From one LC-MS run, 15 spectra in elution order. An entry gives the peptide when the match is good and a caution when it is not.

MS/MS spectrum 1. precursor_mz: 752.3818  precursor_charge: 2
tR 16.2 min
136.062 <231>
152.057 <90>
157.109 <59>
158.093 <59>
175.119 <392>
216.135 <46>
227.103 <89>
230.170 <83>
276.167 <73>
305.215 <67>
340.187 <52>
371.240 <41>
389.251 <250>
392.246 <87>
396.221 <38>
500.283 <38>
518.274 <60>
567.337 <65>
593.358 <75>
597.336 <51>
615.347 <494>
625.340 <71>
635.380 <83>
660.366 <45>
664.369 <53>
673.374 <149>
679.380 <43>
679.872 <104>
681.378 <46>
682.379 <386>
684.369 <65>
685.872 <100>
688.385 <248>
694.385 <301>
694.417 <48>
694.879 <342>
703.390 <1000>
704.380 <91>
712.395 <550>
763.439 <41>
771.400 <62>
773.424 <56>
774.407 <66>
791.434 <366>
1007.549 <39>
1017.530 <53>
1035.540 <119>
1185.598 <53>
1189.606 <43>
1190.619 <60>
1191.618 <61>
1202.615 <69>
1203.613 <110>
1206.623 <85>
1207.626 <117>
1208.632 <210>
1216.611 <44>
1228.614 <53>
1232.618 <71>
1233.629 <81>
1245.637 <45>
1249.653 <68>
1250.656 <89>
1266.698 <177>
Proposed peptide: (tmtpro)-SSRSS(ph)PELTR (very high)
Modifications: a TMTpro tag on the N-terminus and phosphorylation on S5; Bond coverage: 6 of 9; Protein match: Serine/arginine repetitive matrix protein 2 (Srrm2, Q8BTI8); Location: 1646-1655
Peak labels:
175.12	y1 +R
276.17	y2 +T
389.25	y3 +L
615.35	y5 +PE
392.25	b1 +(tmtpro)-S
635.38	b3 +SR
157.11	y1-H2O
158.09	y1-NH3
371.24	y3-H2O
500.28	y4-H2O
597.34	y5-H2O
684.37	y6-H3PO4
771.40	y7-H3PO4
791.43	b5-H3PO4
396.22	b5-H3PO4^2
1017.53	b7-H3PO4
703.39	p-H3PO4^2
340.19	internal PEL
305.22	cleaved tag

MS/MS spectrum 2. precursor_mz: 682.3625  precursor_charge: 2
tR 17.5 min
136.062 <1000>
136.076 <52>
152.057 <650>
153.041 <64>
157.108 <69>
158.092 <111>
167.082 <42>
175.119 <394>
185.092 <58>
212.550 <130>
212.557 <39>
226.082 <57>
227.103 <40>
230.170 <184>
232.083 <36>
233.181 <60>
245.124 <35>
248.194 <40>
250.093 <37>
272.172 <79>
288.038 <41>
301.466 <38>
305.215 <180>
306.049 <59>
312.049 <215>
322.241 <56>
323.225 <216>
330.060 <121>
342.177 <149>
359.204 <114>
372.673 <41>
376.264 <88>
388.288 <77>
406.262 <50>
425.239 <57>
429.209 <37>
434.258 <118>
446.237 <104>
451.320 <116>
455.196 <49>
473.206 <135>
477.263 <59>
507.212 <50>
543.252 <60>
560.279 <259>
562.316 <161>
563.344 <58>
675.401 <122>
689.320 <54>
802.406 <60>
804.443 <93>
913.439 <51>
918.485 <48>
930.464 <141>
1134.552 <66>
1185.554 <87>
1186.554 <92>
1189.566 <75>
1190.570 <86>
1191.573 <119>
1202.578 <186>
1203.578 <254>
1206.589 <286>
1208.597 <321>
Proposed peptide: (tmtpro)-EQLENSPSR (very high)
Modifications: a TMTpro tag on the N-terminus; Bond coverage: 7 of 8; Protein match: Cyclin-T1 (Ccnt1, Q9QWV9); Location: 17-25
Peak labels:
175.12	y1 +R
359.20	y3 +PS
446.24	y4 +S
560.28	y5 +N
689.32	y6 +E
802.41	y7 +L
930.46	y8 +Q
434.26	b1 +(tmtpro)-E
562.32	b2 +Q
675.40	b3 +L
804.44	b4 +E
918.49	b5 +N
157.11	y1-H2O
158.09	y1-NH3
245.12	y2-NH3
342.18	y3-NH3
429.21	y4-NH3
543.25	y5-NH3
913.44	y8-NH3
406.26	a1
305.22	cleaved tag

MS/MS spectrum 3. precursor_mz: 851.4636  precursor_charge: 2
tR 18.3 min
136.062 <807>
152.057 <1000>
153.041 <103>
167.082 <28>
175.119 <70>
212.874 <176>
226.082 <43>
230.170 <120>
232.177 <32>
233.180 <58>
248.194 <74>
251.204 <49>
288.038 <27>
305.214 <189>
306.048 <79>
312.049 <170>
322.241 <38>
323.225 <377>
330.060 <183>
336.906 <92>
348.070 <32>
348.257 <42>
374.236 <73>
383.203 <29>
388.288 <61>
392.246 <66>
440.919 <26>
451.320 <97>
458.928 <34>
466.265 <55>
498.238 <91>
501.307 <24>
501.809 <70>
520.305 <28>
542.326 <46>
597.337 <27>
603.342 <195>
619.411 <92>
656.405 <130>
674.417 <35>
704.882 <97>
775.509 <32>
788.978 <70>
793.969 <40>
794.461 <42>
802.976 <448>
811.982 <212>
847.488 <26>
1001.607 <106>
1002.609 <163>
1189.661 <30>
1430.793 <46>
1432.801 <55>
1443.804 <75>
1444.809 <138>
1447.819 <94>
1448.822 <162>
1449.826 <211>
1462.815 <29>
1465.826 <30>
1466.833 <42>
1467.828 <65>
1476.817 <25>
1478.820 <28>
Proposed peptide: (tmtpro)-SQT(ph)PERPAK(tmtpro) (high)
Modifications: a TMTpro tag on the N-terminus, phosphorylation on T3 and a TMTpro tag on K9; Bond coverage: 6 of 8
Peak labels:
451.32	y1 +K(tmtpro)
619.41	y3 +PA
775.51	y4 +R
1001.61	y6 +PE
501.31	y6^2
392.25	b1 +(tmtpro)-S
520.31	b2 +Q
603.34	b3-H3PO4
305.21	cleaved tag

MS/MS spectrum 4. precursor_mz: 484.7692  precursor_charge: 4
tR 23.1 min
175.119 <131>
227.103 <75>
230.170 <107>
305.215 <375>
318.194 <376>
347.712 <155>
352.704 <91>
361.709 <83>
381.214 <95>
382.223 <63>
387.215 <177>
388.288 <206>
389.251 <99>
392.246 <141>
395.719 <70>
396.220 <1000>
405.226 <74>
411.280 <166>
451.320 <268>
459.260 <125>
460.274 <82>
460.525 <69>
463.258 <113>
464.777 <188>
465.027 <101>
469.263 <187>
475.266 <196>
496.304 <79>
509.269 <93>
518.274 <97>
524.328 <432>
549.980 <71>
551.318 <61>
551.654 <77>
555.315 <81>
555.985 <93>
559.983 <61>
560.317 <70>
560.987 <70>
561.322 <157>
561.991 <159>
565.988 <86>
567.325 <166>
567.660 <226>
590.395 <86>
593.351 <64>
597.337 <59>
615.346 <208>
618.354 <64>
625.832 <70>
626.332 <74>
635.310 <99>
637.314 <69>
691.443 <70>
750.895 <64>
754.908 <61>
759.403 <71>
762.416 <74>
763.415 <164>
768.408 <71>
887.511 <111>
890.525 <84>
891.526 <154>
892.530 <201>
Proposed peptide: (tmtpro)-SSRSS(ph)PELTRK(tmtpro) (high) / (tmtpro)-SSRS(ph)SPELTRK(tmtpro) (very low)
The peaks do not settle the modification site.
Modifications: a TMTpro tag on the N-terminus, phosphorylation on S5 and a TMTpro tag on K11; Bond coverage: 6 of 10; Protein match: Serine/arginine repetitive matrix protein 2 (Srrm2, Q8BTI8); Location: 1646-1656
Peak labels for the first candidate:
451.32	y1 +K(tmtpro)
411.28	y4^2 +LTR
524.33	y6^2 +PE
392.25	b1 +(tmtpro)-S
318.19	b3^2 +SR
361.71	b4^2 +S
590.40	y2-NH3
691.44	y3-NH3
618.35	b3-NH3
352.70	b4-H2O^2
396.22	b5-H3PO4^2
509.27	b7-H3PO4^2
460.27	p-H3PO4^4
597.34	internal PELTR
305.22	cleaved tag
460.53	p-H3PO4^4 isotope

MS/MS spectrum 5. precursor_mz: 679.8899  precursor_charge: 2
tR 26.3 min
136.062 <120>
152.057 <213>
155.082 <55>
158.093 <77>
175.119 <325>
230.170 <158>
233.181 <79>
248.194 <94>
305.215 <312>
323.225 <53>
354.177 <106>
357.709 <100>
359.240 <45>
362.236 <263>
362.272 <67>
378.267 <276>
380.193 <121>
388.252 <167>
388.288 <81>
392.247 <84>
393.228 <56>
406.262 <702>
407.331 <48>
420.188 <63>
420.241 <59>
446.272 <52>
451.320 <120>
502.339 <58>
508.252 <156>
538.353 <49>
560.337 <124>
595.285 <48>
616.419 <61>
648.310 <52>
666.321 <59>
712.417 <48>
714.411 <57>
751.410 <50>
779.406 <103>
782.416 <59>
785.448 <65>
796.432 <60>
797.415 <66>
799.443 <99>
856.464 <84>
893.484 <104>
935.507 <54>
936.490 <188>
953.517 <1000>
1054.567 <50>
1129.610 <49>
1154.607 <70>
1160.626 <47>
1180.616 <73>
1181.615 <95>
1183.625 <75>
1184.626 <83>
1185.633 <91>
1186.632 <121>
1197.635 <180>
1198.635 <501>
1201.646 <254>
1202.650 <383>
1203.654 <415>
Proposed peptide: (tmtpro)-TPGPGAQSALR (very high)
Modifications: a TMTpro tag on the N-terminus; Bond coverage: 8 of 10; Protein match: Small ribosomal subunit protein uS11 (Rps14, P62264); Location: 107-117
Peak labels:
175.12	y1 +R
359.24	y3 +AL
446.27	y4 +S
799.44	y8
856.46	y9 +G
953.52	y10 +P
406.26	b1 +(tmtpro)-T
560.34	b3 +PG
714.41	b5 +PG
785.45	b6 +A
158.09	y1-NH3
782.42	y8-NH3
935.51	y10-H2O
936.49	y10-NH3
378.27	a1
354.18	internal PGAQ
380.19	internal PGPGA
508.25	internal PGPGAQ
305.22	cleaved tag

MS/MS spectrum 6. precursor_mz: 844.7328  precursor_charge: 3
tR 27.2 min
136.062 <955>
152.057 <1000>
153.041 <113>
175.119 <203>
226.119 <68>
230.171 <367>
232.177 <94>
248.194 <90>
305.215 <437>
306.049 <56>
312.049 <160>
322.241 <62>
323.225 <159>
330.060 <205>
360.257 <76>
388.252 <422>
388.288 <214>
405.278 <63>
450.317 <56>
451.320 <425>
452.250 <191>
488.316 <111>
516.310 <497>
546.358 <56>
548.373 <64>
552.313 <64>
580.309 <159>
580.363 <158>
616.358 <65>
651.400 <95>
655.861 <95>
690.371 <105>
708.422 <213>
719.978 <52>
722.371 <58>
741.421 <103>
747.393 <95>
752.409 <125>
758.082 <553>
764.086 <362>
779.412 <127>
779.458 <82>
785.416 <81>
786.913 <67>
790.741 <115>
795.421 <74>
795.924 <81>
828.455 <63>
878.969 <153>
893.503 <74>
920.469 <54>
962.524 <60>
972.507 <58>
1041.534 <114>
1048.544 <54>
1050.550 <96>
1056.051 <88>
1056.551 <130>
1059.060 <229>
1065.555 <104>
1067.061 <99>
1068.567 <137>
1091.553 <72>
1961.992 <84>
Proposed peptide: (tmtpro)-M(ox)QPQS(ph)SGSLRS(ph)NAGAEK(tmtpro) (low) / (tmtpro)-M(ox)QPQSS(ph)GSLRS(ph)NAGAEK(tmtpro) (very low) / (tmtpro)-M(ox)QPQSSGS(ph)LRS(ph)NAGAEK(tmtpro) (very low)
The peaks do not settle the modification site.
Peak labels for the first candidate:
451.32	y1 +K(tmtpro)
580.36	y2 +E
651.40	y3 +A
708.42	y4 +G
779.46	y5 +A
893.50	y6 +N
452.25	b1 +(tmtpro)-M(ox)
580.31	b2 +Q
962.52	y7-H3PO4
616.36	y9-H3PO4^2
516.31	b2-CH4SO
741.42	b4-CH4SO
552.31	a2
305.22	cleaved tag

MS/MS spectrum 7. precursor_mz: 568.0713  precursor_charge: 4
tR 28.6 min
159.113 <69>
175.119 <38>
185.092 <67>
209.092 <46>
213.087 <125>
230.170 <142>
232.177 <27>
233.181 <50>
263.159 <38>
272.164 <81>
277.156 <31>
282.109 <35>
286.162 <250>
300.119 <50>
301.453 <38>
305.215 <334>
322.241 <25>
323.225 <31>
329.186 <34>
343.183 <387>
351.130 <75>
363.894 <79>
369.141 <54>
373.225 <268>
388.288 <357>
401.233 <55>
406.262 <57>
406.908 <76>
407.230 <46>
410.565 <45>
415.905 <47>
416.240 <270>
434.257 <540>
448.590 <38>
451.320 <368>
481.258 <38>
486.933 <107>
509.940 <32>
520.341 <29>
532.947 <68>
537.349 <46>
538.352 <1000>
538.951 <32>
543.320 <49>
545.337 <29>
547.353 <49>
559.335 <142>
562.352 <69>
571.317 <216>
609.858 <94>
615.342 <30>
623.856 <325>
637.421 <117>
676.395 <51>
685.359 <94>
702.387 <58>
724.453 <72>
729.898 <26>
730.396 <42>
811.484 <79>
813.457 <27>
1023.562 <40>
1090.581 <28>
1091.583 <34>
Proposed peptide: (tmtpro)-EHELLYRINAQM(ox)K(tmtpro) (high)
Modifications: a TMTpro tag on the N-terminus, oxidation on M12 and a TMTpro tag on K13; Bond coverage: 6 of 12; Protein match: Microtubule cross-linking factor 3 (Mtcl3, Q6NZL0); Location: 865-877
Peak labels:
451.32	y1 +K(tmtpro)
448.59	y8^3
434.26	b1 +(tmtpro)-E
571.32	b2 +H
286.16	b2^2
813.46	b4 +EL
407.23	b4^2
415.91	b7^3 +LYR
277.16	b2-H2O^2
406.26	a1
543.32	a2
305.22	cleaved tag

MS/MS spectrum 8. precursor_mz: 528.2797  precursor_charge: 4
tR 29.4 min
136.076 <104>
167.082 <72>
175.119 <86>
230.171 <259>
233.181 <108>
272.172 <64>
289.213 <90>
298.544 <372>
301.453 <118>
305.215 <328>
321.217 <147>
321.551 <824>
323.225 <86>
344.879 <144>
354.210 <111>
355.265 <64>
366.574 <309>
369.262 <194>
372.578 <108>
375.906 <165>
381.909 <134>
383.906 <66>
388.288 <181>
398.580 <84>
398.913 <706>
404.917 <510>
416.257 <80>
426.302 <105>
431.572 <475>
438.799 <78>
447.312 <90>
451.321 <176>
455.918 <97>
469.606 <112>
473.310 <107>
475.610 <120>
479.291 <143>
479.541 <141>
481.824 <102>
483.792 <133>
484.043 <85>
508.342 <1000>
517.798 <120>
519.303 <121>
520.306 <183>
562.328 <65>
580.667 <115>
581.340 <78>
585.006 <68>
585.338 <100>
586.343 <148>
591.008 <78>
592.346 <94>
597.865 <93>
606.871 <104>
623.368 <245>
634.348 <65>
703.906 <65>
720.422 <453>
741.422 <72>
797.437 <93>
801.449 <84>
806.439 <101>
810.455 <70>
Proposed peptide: (tmtpro)-K(tmtpro)RS(ph)YS(ph)PDGK(tmtpro) (moderate) / (tmtpro)-K(tmtpro)RS(ph)Y(ph)SPDGK(tmtpro) (very low) / (tmtpro)-K(tmtpro)RSY(ph)S(ph)PDGK(tmtpro) (very low)
The peaks do not settle the modification site.
Peak labels for the first candidate:
451.32	y1 +K(tmtpro)
508.34	y2 +G
623.37	y3 +D
720.42	y4 +P
369.26	b1^2 +(tmtpro)-K(tmtpro)
447.31	b2^2 +R
298.54	b2^3
354.21	b3^3 +S(ph)
438.80	b2-NH3^2
481.82	b3-H3PO4^2
136.08	immonium Y
305.22	cleaved tag

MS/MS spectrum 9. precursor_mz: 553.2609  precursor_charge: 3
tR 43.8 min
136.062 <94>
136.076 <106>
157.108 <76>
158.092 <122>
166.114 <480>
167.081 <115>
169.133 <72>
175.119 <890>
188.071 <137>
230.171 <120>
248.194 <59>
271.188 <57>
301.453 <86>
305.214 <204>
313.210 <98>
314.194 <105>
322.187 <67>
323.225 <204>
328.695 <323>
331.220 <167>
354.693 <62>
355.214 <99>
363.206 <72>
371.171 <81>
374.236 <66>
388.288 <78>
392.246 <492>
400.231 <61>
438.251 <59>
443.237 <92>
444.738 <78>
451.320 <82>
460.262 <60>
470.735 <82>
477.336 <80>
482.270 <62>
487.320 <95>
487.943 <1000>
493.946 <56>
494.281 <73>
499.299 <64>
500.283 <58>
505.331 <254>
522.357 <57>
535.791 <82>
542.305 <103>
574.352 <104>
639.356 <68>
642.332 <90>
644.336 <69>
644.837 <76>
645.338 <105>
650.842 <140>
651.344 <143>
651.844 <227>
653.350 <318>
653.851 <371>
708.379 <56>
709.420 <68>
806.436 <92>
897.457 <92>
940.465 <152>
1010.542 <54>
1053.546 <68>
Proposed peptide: (tmtpro)-SLS(ph)YS(ph)PVERR (high)
Modifications: a TMTpro tag on the N-terminus, phosphorylation on S3 and phosphorylation on S5; Bond coverage: 6 of 9; Protein match: Serine/arginine repetitive matrix protein 2 (Srrm2, Q8BTI8); Location: 2644-2653
Peak labels:
175.12	y1 +R
331.22	y2 +R
166.11	y2^2
460.26	y3 +E
328.70	y5^2 +PV
392.25	b1 +(tmtpro)-S
505.33	b2 +L
157.11	y1-H2O
158.09	y1-NH3
313.21	y2-H2O
314.19	y2-NH3
443.24	y3-NH3
542.31	y4-NH3
639.36	y5-NH3
363.21	y6-H3PO4^2
444.74	y7-H3PO4^2
487.32	b2-H2O
574.35	b3-H3PO4
477.34	a2
644.34	a3
482.27	internal PVER
136.08	immonium Y
305.21	cleaved tag

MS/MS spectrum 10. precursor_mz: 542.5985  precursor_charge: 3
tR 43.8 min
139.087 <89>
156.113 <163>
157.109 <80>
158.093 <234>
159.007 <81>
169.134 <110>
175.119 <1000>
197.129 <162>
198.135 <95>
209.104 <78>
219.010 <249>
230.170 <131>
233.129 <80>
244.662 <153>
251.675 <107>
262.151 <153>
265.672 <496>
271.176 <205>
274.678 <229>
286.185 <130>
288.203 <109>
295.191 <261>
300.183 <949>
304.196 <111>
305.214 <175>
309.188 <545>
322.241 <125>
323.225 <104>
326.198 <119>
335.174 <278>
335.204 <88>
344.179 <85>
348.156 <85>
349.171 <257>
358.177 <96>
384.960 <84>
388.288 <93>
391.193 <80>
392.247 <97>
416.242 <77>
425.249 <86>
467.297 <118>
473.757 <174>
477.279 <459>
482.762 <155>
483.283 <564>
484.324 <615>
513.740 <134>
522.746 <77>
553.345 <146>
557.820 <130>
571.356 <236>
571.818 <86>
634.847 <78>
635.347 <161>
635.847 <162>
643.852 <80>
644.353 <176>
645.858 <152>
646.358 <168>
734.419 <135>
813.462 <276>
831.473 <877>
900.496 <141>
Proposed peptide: (tmtpro)-S(ph)RS(ph)PYSPVLR (high)
Modifications: a TMTpro tag on the N-terminus, phosphorylation on S1 and phosphorylation on S3; Bond coverage: 6 of 9; Protein match: Cyclin-dependent kinase 13 (Cdk13, Q69ZA1); Location: 396-405
Peak labels:
175.12	y1 +R
288.20	y2 +L
484.32	y4 +PV
571.36	y5 +S
286.19	y5^2
734.42	y6 +Y
831.47	y7 +P
416.24	y7^2
157.11	y1-H2O
158.09	y1-NH3
271.18	y2-NH3
467.30	y4-NH3
553.35	y5-H2O
813.46	y7-H2O
900.50	y8-H3PO4
265.67	b2-H3PO4^2
349.17	b3-H3PO4^2
522.75	b6-H3PO4^2
348.16	internal PYS
305.21	cleaved tag

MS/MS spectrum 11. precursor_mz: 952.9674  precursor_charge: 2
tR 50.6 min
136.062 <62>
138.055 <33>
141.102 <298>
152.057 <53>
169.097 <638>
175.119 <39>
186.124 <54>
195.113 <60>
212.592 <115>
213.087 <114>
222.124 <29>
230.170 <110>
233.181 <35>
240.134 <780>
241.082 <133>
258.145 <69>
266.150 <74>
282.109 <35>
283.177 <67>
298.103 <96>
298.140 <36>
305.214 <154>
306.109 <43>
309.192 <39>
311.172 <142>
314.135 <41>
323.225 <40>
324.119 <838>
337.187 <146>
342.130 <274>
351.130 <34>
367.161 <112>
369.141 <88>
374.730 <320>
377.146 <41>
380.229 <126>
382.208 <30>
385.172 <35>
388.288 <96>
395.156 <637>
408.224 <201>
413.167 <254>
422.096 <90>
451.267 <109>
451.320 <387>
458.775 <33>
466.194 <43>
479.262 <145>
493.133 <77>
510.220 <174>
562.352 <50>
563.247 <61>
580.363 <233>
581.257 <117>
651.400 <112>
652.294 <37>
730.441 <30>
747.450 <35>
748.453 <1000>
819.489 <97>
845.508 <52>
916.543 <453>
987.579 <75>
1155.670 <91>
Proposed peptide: (ac)-S(ph)ETAPAAPAAPAPAEK(tmtpro) (high) / (ac)-SET(ph)APAAPAAPAPAEK(tmtpro) (very low)
The peaks do not settle the modification site.
Modifications: acetylation on the N-terminus, phosphorylation on S1 and a TMTpro tag on K16; Bond coverage: 8 of 15; Protein match: Histone H1.4 (H1-4, P43274); Location: 2-17
Peak labels for the first candidate:
451.32	y1 +K(tmtpro)
580.36	y2 +E
651.40	y3 +A
748.45	y4 +P
819.49	y5 +A
916.54	y6 +P
987.58	y7 +A
1155.67	y9 +PA
562.35	y2-H2O
730.44	y4-H2O
241.08	b2-H3PO4
342.13	b3-H3PO4
422.10	b3-H2O
413.17	b4-H3PO4
493.13	b4-H2O
510.22	b5-H3PO4
581.26	b6-H3PO4
652.29	b7-H3PO4
240.13	internal APA
266.15	internal PAP
298.14	internal PAE
311.17	internal APAA
337.19	internal PAAP
408.22	internal PAAPA
479.26	internal PAAPAA
305.21	cleaved tag

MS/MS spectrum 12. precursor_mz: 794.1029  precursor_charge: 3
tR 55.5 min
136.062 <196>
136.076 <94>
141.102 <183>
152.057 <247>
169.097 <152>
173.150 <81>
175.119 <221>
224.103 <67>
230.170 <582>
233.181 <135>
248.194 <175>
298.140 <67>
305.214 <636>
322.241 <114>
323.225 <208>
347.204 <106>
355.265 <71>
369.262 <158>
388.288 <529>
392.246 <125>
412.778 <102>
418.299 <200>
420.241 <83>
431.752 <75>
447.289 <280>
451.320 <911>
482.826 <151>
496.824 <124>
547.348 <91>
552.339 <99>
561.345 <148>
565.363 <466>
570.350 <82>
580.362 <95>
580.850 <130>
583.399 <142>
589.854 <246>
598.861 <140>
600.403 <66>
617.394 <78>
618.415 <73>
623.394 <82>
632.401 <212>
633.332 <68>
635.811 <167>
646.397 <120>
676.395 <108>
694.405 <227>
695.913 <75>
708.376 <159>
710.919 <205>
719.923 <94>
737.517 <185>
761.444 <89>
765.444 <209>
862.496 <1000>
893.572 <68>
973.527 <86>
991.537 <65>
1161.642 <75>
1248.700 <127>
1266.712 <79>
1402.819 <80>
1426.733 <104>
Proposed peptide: (tmtpro)-K(tmtpro)SS(ph)VEGLEPAENK(tmtpro) (high)
Modifications: a TMTpro tag on the N-terminus, a TMTpro tag on K1, phosphorylation on S3 and a TMTpro tag on K13; Bond coverage: 8 of 12; Protein match: Signal recognition particle 14 kDa protein (Srp14, P16254); Location: 43-55
Peak labels:
451.32	y1 +K(tmtpro)
565.36	y2 +N
694.41	y3 +E
765.44	y4 +A
862.50	y5 +P
431.75	y5^2
1161.64	y8 +GLE
737.52	b1 +(tmtpro)-K(tmtpro)
369.26	b1^2
412.78	b2^2 +S
547.35	y2-H2O
676.40	y3-H2O
893.57	b3-H3PO4
447.29	b3-H3PO4^2
496.82	b4-H3PO4^2
561.35	b5-H3PO4^2
589.85	b6-H3PO4^2
646.40	b7-H3PO4^2
710.92	b8-H3PO4^2
761.44	p-H3PO4^3
141.10	internal PA-CO
169.10	internal PA
298.14	internal EPA
305.21	cleaved tag

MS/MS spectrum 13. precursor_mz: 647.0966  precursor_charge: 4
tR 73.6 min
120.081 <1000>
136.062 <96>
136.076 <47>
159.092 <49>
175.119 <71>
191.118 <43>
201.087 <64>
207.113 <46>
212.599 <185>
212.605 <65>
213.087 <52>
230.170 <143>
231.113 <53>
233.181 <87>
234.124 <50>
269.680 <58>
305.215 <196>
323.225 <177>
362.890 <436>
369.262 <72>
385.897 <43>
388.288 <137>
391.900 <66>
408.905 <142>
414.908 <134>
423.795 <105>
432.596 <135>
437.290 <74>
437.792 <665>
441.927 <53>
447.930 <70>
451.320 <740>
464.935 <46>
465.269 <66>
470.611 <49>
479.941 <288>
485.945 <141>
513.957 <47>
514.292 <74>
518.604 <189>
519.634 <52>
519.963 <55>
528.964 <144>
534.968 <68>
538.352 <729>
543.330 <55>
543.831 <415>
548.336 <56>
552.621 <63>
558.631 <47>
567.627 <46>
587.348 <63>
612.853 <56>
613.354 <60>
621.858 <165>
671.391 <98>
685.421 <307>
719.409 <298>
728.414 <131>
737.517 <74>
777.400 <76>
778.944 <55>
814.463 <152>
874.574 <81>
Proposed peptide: (tmtpro)-K(tmtpro)HPDSS(ph)VNFAEFSK(tmtpro) (high) / (tmtpro)-K(tmtpro)HPDS(ph)SVNFAEFSK(tmtpro) (very low)
The peaks do not settle the modification site.
Modifications: a TMTpro tag on the N-terminus, a TMTpro tag on K1, phosphorylation on S6 and a TMTpro tag on K14; Bond coverage: 10 of 13; Protein match: High mobility group protein B2 (Hmgb2, P30681); Location: 30-43
Peak labels for the first candidate:
451.32	y1 +K(tmtpro)
538.35	y2 +S
269.68	y2^2
685.42	y3 +F
814.46	y4 +E
737.52	b1 +(tmtpro)-K(tmtpro)
369.26	b1^2
874.57	b2 +H
437.79	b2^2
543.83	b4^2 +PD
362.89	b4^3
587.35	b5^2 +S
391.90	b5^3
777.40	b8^2 +S(ph)VN
518.60	b8^3
567.63	b9^3 +F
621.86	b6-H3PO4^2
671.39	b7-H3PO4^2
728.41	b8-H3PO4^2
201.09	internal AE
213.09	internal PD
120.08	immonium F
305.22	cleaved tag

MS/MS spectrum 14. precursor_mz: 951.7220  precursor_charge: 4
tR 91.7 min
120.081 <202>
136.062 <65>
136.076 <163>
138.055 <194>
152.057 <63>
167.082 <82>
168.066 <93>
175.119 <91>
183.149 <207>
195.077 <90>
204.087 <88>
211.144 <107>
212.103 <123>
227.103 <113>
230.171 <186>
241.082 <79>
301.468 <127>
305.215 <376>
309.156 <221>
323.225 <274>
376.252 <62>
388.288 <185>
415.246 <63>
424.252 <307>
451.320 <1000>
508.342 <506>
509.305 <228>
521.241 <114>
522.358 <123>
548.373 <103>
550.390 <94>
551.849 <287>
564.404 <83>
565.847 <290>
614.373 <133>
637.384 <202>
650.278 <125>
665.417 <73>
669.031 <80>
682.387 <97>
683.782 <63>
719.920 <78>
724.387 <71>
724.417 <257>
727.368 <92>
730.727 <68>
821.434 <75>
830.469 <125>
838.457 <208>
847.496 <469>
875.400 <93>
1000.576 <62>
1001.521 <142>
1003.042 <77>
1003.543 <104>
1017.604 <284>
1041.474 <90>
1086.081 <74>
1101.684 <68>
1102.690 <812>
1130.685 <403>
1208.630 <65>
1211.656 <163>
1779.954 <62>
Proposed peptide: (tmtpro)-LRTGDLGIPPNPEDRS(ph)PS(ph)PEPIYNSEGK(tmtpro) (very high)
Modifications: a TMTpro tag on the N-terminus, phosphorylation on S16, phosphorylation on S18 and a TMTpro tag on K28; Bond coverage: 13 of 27; Protein match: Splicing factor 1 (Sf1, Q64213); Location: 65-92
Peak labels:
451.32	y1 +K(tmtpro)
508.34	y2 +G
637.38	y3 +E
724.42	y4 +S
838.46	y5 +N
1001.52	y6 +Y
1211.66	y8 +PI
847.50	b5
424.25	b5^2
1017.60	b7 +LG
509.31	b7^2
1130.69	b8 +I
565.85	b8^2
614.37	b9^2 +P
719.92	b11^2 +PN
1779.95	b14 +PED
821.43	y5-NH3
830.47	b5-NH3
415.25	b5-H2O^2
1000.58	b7-NH3
1003.04	b16-H3PO4^2
1102.69	a8
183.15	internal IP-CO
211.14	internal IP
212.10	internal PN
227.10	internal PE
309.16	internal PPN
650.28	internal PPNPED
136.08	immonium Y
305.22	cleaved tag
1003.54	b16-H3PO4^2 isotope

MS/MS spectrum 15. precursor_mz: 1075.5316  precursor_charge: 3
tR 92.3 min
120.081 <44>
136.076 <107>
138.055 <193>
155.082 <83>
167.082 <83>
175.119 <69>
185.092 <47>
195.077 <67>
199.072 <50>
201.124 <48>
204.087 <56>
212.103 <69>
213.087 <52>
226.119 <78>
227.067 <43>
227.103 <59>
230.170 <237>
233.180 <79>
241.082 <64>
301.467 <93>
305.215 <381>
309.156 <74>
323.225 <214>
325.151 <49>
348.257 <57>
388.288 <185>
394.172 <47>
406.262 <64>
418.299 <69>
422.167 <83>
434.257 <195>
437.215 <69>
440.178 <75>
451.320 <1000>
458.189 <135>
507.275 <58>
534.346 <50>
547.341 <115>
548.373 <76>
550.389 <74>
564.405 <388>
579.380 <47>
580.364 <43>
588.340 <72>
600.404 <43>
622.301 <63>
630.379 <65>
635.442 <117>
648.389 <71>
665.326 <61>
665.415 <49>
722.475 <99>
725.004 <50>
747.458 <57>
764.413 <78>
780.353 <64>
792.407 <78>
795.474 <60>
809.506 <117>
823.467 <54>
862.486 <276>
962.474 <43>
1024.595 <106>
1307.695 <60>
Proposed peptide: (tmtpro)-SDDGLS(ph)TASSPEPGTSDLVGSASSALK(tmtpro) (low) / (tmtpro)-SDDGLSTASS(ph)PEPGTSDLVGSASSALK(tmtpro) (very low) / (tmtpro)-SDDGLST(ph)ASSPEPGTSDLVGSASSALK(tmtpro) (very low) / (tmtpro)-SDDGLSTAS(ph)SPEPGTSDLVGSASSALK(tmtpro) (very low)
The peaks do not settle the modification site.
Protein match: BCL11 transcription factor A (Bcl11a, Q9QYE3); Location: 438-464
Peak labels for the first candidate:
451.32	y1 +K(tmtpro)
564.41	y2 +L
635.44	y3 +A
722.48	y4 +S
809.51	y5 +S
1024.60	y8 +GSA
507.28	b2 +(tmtpro)-SD
622.30	b3 +D
792.41	b5 +GL
962.47	b7-H3PO4
764.41	a5
458.19	internal PGTSD
305.22	cleaved tag

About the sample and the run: Sample organism: Mus musculus. The study looks for mechanisms of therapeutic escape in CRLF2-rearranged Ph-like acute lymphoblastic leukemia patient-derived xenografts treated in vivo with the JAK inhibitor ruxolitinib. Leukemia cells harvested at five treatment timepoints from two xenograft models were combined in one TMT16 phosphoproteomics pool. The pool was fractionated, and each run is one fraction. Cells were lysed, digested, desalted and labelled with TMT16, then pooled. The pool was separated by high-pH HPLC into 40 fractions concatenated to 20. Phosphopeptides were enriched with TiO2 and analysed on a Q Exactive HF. Sample details: run type: fraction series; material: leukemia cells from xenograft; health: CRLF2-rearranged Ph-like B-cell acute lymphoblastic leukemia; treatment: ruxolitinib in vivo; extract: TiO2 phosphopeptide enrichment; mixed channels: ruxolitinib 0, 3, 7, 28, 56 days in two xenograft models; fraction: 10. Protease used: trypsin. Fragment spectra were generated by HCD and measured on Q Exactive HF.